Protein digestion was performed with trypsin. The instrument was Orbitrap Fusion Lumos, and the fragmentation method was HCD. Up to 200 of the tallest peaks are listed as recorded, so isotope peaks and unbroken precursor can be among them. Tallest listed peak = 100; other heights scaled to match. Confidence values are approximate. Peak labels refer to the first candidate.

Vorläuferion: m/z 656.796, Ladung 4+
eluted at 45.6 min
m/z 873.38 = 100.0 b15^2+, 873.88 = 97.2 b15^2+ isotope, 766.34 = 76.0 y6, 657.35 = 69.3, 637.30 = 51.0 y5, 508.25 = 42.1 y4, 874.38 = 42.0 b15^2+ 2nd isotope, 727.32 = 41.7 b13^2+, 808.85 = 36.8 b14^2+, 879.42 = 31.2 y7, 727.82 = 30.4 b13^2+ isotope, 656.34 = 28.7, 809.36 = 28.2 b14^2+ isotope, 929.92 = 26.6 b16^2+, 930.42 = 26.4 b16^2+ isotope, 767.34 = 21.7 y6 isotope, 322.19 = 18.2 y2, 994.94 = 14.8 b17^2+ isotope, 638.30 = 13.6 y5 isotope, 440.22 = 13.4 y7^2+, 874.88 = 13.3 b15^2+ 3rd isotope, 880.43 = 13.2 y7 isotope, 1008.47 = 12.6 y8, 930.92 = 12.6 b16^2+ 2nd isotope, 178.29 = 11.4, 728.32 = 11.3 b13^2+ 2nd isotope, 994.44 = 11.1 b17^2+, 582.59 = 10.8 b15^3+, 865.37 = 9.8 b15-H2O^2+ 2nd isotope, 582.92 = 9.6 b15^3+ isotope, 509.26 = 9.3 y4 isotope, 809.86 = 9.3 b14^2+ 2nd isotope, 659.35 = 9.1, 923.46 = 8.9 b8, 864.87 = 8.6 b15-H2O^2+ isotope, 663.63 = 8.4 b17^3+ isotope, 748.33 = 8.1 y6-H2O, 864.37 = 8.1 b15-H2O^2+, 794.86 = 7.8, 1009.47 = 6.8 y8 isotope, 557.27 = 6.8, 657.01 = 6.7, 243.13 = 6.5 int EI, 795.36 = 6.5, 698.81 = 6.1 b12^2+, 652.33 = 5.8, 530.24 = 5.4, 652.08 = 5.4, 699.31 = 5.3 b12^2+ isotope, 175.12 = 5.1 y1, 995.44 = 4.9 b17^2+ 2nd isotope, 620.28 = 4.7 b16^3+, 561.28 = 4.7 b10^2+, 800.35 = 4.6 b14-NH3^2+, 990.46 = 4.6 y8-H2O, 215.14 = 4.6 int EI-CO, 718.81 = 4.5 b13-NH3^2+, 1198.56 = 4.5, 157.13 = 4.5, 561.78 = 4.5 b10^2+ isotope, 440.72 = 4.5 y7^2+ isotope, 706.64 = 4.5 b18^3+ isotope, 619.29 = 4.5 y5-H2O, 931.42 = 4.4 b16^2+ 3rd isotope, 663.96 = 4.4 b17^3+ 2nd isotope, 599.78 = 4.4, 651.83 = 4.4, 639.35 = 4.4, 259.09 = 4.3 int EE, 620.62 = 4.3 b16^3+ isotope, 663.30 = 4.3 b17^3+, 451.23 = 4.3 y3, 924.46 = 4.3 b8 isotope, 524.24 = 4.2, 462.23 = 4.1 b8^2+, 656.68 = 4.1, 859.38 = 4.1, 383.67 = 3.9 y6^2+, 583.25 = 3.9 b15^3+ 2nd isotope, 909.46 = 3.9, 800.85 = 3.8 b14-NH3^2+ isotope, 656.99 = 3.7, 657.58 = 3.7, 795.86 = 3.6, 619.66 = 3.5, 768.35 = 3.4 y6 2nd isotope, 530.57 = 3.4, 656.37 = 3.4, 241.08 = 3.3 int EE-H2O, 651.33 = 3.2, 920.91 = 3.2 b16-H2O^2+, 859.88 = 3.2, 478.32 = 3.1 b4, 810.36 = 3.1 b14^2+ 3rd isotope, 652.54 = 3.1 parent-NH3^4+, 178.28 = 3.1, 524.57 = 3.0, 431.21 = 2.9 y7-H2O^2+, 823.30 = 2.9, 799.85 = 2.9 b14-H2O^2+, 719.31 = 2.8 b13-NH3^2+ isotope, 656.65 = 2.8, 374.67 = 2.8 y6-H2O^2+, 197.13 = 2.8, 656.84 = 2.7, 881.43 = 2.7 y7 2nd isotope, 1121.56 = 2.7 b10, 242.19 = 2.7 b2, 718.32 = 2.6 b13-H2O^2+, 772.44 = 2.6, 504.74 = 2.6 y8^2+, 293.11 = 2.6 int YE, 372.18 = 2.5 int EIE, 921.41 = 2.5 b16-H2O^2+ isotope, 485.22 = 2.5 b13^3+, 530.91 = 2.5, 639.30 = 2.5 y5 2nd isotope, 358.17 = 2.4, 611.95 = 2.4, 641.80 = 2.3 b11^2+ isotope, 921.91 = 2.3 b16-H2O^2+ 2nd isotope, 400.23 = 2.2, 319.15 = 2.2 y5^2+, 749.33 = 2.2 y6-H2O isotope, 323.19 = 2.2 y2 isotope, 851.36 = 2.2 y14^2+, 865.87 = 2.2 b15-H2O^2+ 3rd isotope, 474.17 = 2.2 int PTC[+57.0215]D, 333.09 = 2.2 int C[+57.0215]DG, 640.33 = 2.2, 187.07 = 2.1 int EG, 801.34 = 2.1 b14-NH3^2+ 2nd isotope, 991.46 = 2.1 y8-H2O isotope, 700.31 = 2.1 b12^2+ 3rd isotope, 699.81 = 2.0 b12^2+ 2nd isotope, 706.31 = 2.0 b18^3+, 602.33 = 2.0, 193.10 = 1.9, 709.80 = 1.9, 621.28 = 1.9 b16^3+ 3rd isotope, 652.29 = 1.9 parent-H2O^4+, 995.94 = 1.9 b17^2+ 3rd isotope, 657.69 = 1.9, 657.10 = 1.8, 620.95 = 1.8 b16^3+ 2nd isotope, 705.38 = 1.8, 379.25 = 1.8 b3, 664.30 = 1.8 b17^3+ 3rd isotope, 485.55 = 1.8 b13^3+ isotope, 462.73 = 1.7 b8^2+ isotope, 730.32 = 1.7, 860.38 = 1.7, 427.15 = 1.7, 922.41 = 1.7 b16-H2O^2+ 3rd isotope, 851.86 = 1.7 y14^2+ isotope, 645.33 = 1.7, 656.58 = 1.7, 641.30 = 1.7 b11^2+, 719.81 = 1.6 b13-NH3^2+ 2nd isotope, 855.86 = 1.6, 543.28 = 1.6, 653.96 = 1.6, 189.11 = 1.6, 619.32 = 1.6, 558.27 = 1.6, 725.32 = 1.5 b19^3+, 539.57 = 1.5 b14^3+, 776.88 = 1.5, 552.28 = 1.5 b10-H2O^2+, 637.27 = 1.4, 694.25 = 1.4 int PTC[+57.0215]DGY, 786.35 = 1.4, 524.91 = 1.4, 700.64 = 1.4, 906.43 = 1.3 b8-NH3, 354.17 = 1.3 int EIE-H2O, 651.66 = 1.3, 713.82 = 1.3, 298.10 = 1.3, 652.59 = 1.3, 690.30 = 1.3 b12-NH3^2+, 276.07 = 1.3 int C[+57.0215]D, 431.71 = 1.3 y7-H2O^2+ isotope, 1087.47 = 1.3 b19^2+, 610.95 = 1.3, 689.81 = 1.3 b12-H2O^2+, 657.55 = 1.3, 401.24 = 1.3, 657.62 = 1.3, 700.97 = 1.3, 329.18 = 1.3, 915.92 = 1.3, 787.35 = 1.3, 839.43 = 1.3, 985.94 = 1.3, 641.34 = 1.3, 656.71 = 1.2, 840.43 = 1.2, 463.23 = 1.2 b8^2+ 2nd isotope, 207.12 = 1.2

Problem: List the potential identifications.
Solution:
1) KLHVC[+57.0215]GNNPTC[+57.0215]DGYEIEEGEFR, 99%